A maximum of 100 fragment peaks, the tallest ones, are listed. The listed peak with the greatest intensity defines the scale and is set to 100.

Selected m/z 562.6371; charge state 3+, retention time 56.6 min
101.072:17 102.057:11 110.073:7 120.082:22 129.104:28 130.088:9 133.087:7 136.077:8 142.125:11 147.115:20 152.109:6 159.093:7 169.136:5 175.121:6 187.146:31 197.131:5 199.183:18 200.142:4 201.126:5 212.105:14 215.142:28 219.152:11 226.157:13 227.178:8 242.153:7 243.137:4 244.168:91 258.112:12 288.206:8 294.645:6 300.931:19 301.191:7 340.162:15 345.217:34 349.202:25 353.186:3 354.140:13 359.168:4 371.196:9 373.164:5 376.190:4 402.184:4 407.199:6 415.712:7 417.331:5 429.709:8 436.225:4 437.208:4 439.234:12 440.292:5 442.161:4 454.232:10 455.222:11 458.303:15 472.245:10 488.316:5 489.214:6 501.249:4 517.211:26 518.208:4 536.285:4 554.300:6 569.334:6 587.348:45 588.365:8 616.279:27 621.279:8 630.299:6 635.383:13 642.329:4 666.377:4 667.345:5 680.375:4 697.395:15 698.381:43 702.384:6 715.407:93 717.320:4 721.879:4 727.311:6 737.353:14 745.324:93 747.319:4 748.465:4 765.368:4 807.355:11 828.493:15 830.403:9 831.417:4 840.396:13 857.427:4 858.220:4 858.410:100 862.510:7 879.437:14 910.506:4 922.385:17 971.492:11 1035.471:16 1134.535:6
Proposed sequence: N(deam)THYVELIQEITPK
Estimated confidence: 98%
PTMs: deamidation on N1 | Monoisotopic mass: 1684.8672 Da | Precursor mass error: +13.2 ppm | Matched intensity: 68% | Protein match: Beta-phosphoglucomutase (pgmB, A0AB35G1B1) | Position in protein: 83-96 | Taxon: Leuconostoc gelidum | Observed mass: 1684.889 Da | Residues whose order the peaks leave open: N1-Y4
What each peak is: [(147.12, "y1 +K"), (244.17, "y2 +P"), (345.22, "y3 +T"), (458.30, "y4 +I"), (587.35, "y5 +E"), (715.41, "y6 +Q"), (828.49, "y7 +I"), (517.21, "b4"), (616.28, "b5 +V"), (745.32, "b6 +E"), (373.16, "b6++"), (858.41, "b7 +L"), (429.71, "b7++"), (971.49, "b8 +I"), (129.10, "y1-H2O"), (130.09, "y1-NH3"), (226.16, "y2-H2O"), (440.29, "y4-H2O"), (569.33, "y5-H2O"), (697.40, "y6-H2O"), (698.38, "y6-NH3"), (349.20, "y6-H2O++"), (727.31, "b6-H2O"), (840.40, "b7-H2O"), (489.21, "a4"), (187.15, "int. IT-CO"), (197.13, "int. IT-H2O"), (199.18, "int. LI-CO"), (215.14, "int. IT"), (227.18, "int. LI"), (242.15, "int. IQ"), (243.14, "int. EL"), (258.11, "int. QE"), (353.19, "int. IQE-H2O"), (371.20, "int. IQE"), (402.18, "int. THY"), (472.25, "int. QEIT"), (501.25, "int. THYV"), (101.07, "Imm-Q"), (102.06, "Imm-E"), (110.07, "Imm-H"), (136.08, "Imm-Y")]

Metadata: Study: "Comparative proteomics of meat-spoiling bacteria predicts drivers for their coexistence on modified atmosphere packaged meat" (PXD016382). Proteins were proteolysed with trypsin. Tandem mass spectra were obtained on Q Exactive HF-X by means of HCD fragmentation.